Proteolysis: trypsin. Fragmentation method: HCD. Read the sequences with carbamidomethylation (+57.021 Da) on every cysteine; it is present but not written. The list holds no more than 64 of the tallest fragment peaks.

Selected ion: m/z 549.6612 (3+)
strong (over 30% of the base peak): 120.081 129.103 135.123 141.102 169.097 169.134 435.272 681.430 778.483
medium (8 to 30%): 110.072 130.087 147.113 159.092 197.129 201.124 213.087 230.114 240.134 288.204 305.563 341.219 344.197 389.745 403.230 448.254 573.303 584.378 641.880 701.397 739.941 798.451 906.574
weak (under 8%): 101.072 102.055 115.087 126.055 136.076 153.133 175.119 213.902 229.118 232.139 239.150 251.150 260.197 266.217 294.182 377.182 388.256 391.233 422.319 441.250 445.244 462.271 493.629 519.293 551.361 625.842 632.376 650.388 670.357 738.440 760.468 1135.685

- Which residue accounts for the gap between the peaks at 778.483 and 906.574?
  Peak-to-peak difference 128.091; matches lysine (K), residue mass 128.095.

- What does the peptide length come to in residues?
  It contains 16 residues.

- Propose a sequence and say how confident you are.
  APPVFTQKPPPVGALK
Certainty: almost certain, 99%
Alternatives: -

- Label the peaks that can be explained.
  147.113 -> y1 +K, 260.197 -> y2 +L, 388.256 -> y4 +GA, 584.378 -> y6 +PV, 681.430 -> y7 +P, 341.219 -> y7²⁺, 778.483 -> y8 +P, 389.745 -> y8²⁺, 906.574 -> y9 +K, 1135.685 -> y11 +TQ, 641.880 -> y12²⁺ +F, 739.941 -> y14²⁺ +PV, 493.629 -> y14³⁺, 169.097 -> b2 +AP, 129.103 -> y1-H2O, 130.087 -> y1-NH3, 141.102 -> a2, 169.134 -> int PV-CO, 197.129 -> int PV, 230.114 -> int TQ, 294.182 -> int PPV, 344.197 -> int PVF, 377.182 -> int FTQ, 391.233 -> int PPPV, 441.250 -> int PPVF, 445.244 -> int PVFT, 448.254 -> int PPPVG, 519.293 -> int PPPVGA, 573.303 -> int PVFTQ, 670.357 -> int PPVFTQ, 701.397 -> int PVFTQK, 101.072 -> imm. Q, 120.081 -> imm. F